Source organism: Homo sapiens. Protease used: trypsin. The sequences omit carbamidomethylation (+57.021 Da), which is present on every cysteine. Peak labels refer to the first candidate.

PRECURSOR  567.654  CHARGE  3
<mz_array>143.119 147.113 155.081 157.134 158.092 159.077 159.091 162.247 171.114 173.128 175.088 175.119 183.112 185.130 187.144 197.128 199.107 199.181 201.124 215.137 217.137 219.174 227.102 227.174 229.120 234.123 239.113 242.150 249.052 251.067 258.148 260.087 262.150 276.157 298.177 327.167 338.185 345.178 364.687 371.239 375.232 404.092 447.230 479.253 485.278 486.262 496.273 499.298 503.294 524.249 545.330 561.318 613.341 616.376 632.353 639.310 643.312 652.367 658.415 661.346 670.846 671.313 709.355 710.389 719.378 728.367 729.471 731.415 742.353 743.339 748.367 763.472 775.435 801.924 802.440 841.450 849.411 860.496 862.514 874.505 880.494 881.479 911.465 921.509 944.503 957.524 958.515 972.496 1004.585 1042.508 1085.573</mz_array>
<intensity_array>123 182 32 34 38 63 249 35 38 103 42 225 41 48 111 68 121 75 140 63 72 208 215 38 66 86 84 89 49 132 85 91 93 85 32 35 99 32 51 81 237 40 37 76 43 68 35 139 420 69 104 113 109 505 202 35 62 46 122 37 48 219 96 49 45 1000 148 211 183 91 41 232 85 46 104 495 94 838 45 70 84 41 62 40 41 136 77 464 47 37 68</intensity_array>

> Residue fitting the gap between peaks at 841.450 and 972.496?
Between the peaks lies a gap of 131.046, matching methionine (M), for which the residue mass is 131.040.

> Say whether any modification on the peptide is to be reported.
Nope.

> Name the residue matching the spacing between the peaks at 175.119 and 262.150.
The spacing of 87.031 matches serine (S), whose residue mass is 87.032.

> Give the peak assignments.
158.092 is y1-NH3; 173.128 is int LS-CO; 175.119 is y1; 183.112 is int LS-H2O; 187.144 is int TI-CO; 197.128 is int TI-H2O; 199.181 is int LL-CO; 201.124 is int LS; 215.137 is int TI; 227.174 is int LL; 229.120 is int DI; 242.150 is int IQ; 262.150 is y2; 364.687 is b6 2+; 371.239 is b3; 375.232 is y3; 485.278 is y4-H2O; 486.262 is y4-NH3; 499.298 is b4; 503.294 is y4; 613.341 is b5; 616.376 is y5; 728.367 is b6; 841.450 is b7; 860.496 is y7; 972.496 is b8; 1085.573 is b9

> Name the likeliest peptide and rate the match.
1) RTIQNDIMLLQLSR (very strong, 99%)